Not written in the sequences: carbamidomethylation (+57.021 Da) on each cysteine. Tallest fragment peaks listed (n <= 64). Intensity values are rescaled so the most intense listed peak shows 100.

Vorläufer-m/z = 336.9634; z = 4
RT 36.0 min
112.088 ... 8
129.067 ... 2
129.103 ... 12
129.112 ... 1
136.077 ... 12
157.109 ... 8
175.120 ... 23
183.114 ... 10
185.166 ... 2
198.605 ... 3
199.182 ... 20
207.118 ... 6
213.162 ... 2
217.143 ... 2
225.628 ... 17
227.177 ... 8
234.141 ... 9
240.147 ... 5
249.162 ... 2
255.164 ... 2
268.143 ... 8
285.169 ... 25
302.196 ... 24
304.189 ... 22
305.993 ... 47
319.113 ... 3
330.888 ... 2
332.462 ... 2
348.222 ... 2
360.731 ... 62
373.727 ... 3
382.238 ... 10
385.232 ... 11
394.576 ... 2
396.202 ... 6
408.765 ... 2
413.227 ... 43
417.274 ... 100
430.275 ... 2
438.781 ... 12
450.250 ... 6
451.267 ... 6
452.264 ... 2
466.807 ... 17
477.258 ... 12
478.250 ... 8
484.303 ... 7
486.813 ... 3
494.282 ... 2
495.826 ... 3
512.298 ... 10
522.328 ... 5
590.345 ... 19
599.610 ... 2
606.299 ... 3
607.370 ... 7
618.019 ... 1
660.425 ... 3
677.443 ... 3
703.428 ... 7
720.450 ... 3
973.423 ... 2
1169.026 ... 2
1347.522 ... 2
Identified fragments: R-NH3 immonium at 112.088; a1 at 129.112; Y immonium at 136.077; y1-H2O at 157.109; y1 at 175.120; internal-VL-CO at 185.166; b3-NH3^2 at 198.605; internal-LL-CO at 199.182; b3^2 at 207.118; internal-VL at 213.162; internal-LL at 227.177; b2-NH3 at 268.143; b2 at 285.169; y4^2 at 304.189; p-H2O^4 at 332.462; y5^2 at 360.731; a3 at 385.232; b3-NH3 at 396.202; y6-NH3^2 at 408.765; b3 at 413.227; y6^2 at 417.274; y7^2 at 466.807; y3-NH3 at 477.258; a4 at 484.303; y3 at 494.282; b4 at 512.298; y8-NH3^2 at 522.328; y4-NH3 at 590.345; y4 at 607.370; y5-NH3 at 703.428; y5 at 720.450
Candidate: RQQVLLLYRR
Estimated probability: 0.99
Other contenders: none close
Calculated monoisotopic mass: 1343.8150 Da
Precursor mass error: +7.1 ppm
Backbone bonds with an ion: 7 of 9
Taxon: Homo sapiens
Observed mass: 1343.824 Da
Order taken from the database: R1-Q2, Y8-R9

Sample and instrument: Material from Homo sapiens was analysed. The protein sample was treated with trypsin for digestion. The data were collected using HCD fragmentation.